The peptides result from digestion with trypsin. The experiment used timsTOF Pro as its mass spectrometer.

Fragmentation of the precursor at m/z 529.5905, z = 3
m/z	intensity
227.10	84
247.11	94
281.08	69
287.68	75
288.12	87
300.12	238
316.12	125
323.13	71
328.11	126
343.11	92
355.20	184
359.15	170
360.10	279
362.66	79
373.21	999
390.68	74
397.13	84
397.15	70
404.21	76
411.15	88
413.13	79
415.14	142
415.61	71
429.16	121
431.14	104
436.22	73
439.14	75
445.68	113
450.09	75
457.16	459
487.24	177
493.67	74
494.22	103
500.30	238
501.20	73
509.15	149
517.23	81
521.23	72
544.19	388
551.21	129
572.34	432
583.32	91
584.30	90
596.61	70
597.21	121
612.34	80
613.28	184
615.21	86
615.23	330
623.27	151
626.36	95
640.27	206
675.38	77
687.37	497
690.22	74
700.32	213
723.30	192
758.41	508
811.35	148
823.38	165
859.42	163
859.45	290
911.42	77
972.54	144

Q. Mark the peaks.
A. y3 at 373.21 | y5 at 572.34 | y6 at 687.37 | y7 at 758.41 | y8 at 859.45 | y9 at 972.54 | b3 at 300.12 | b4 at 415.14 | b5 at 544.19 | b6 at 615.23 | y3-H2O at 355.20 | b4-H2O at 397.13 | b6-H2O at 597.21 | b8-H2O at 811.35 | internal PE at 227.10 | internal TAD at 288.12 | internal PDD at 328.11 | internal TADA at 359.15 | internal DDE at 360.10 | internal DDEA at 431.14 | internal PDDE at 457.16

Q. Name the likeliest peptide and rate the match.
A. SPDDEALTADAKPEK
Match confidence: confident, 98%